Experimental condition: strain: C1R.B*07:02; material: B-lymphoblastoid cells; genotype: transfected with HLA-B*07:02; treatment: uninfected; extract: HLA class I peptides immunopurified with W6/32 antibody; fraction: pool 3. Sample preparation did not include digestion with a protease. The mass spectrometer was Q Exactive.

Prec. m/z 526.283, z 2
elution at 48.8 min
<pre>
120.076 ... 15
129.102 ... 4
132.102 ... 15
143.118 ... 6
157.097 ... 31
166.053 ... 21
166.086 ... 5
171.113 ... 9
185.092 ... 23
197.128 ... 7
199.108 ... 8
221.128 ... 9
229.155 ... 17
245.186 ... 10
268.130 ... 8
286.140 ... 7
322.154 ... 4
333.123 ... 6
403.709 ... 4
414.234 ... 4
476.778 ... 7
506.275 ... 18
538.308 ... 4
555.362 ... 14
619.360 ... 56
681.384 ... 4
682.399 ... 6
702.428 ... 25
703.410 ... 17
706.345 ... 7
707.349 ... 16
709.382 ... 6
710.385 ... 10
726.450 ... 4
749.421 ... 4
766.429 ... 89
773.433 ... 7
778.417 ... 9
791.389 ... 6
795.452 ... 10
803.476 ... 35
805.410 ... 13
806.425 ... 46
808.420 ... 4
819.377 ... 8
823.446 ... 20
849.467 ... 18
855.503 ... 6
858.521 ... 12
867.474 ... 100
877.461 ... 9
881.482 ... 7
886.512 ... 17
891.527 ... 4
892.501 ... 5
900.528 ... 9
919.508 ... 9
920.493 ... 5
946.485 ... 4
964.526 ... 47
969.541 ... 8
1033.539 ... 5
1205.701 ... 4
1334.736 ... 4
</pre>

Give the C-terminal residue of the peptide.
M, that is, methionine.

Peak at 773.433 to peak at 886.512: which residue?
A gap of 113.079 fits leucine or isoleucine (L/I), residue mass 113.084.

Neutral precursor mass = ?
It is 1050.551 Da, since (m/z − 1.00728) × 2 gives that value.

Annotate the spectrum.
y1 +M(+15.99) at 166.05; y4 +RAL at 506.28; y5 +L at 619.36; y6 +F at 766.43; y7 +T at 867.47; y8 +P at 964.53; b2 +SP at 185.09; b3 +T at 286.14; b7 at 773.43; b8 +L at 886.51; y5-CH4SO at 555.36; y6-CH4SO at 702.43; y7-CH4SO at 803.48; y7-H2O at 849.47; y8-CH4SO at 900.53; b3-H2O at 268.13; a2 at 157.10; a8 at 858.52; internal PT-CO at 171.11; internal PT at 199.11

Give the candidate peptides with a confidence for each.
SPTFLRALM(+15.99) (prob. 99%)

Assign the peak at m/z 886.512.
The ion at m/z 886.512 is b8, corresponding to the first 8 residues (SPTFLRAL), charge 1+.

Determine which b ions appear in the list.
b2, b3, b7 and b8.